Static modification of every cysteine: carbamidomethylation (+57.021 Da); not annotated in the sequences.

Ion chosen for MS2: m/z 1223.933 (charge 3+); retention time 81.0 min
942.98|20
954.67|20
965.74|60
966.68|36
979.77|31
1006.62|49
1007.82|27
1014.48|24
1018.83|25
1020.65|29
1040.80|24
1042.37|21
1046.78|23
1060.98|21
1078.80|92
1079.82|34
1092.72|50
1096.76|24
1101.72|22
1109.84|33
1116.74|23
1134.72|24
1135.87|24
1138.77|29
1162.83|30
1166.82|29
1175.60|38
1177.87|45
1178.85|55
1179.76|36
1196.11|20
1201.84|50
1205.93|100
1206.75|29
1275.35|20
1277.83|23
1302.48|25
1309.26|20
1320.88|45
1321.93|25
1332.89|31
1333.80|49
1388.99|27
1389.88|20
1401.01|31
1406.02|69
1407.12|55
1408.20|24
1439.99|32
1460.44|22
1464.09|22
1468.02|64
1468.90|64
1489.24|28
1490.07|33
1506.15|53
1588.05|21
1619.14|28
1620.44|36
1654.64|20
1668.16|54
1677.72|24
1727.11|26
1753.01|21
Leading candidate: LLNHFFLEDIGTGDLTSQSIFGEQSCEAEIVAK with an M+1 precursor
Conf.: 70%
Competing matches: LLNHFFLEDIGTGDLTSQ(deam)SIFGEQSCEAEIVAK (5%); another sequence or form (25%)
Observed mass: 3668.777 Da (M+1 peak)
Peaks accounted for for the first candidate:
942.98|20 <unassigned>
954.67|20 <unassigned>
965.74|60 <unassigned>
966.68|36 <unassigned>
979.77|31 <unassigned>
1006.62|49 <y9+>
1007.82|27 <y9+ M+1>
1014.48|24 <unassigned>
1018.83|25 <unassigned>
1020.65|29 <unassigned>
1040.80|24 <unassigned>
1042.37|21 <unassigned>
1046.78|23 <unassigned>
1060.98|21 <unassigned>
1078.80|92 <unassigned>
1079.82|34 <unassigned>
1092.72|50 <unassigned>
1096.76|24 <unassigned>
1101.72|22 <b20++ or a9+>
1109.84|33 <unassigned>
1116.74|23 <y10-H2O+>
1134.72|24 <y10+>
1135.87|24 <unassigned>
1138.77|29 <unassigned>
1162.83|30 <unassigned>
1166.82|29 <unassigned>
1175.60|38 <unassigned>
1177.87|45 <unassigned>
1178.85|55 <unassigned>
1179.76|36 <unassigned>
1196.11|20 <unassigned>
1201.84|50 <unassigned>
1205.93|100 <unassigned>
1206.75|29 <unassigned>
1275.35|20 <unassigned>
1277.83|23 <unassigned>
1302.48|25 <unassigned>
1309.26|20 <unassigned>
1320.88|45 <y12+>
1321.93|25 <y12+ M+1>
1332.89|31 <unassigned>
1333.80|49 <unassigned>
1388.99|27 <unassigned>
1389.88|20 <unassigned>
1401.01|31 <b12+>
1406.02|69 <unassigned>
1407.12|55 <unassigned>
1408.20|24 <unassigned>
1439.99|32 <unassigned>
1460.44|22 <unassigned>
1464.09|22 <unassigned>
1468.02|64 <y13+>
1468.90|64 <y13+ M+1>
1489.24|28 <unassigned>
1490.07|33 <unassigned>
1506.15|53 <unassigned>
1588.05|21 <unassigned>
1619.14|28 <unassigned>
1620.44|36 <b29++>
1654.64|20 <unassigned>
1668.16|54 <y15+>
1677.72|24 <unassigned>
1727.11|26 <unassigned>
1753.01|21 <unassigned>

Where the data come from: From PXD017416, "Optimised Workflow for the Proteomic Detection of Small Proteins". Sample species: Bacillus subtilis subsp. subtilis str. 168. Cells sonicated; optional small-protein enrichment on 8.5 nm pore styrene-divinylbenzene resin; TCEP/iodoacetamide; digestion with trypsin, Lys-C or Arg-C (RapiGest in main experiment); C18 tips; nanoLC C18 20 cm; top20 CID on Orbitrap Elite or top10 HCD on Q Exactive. Proteins were subjected to digestion with trypsin. The fragmentation method was CID. Expect fragment mass errors of up to 0.5 m/z.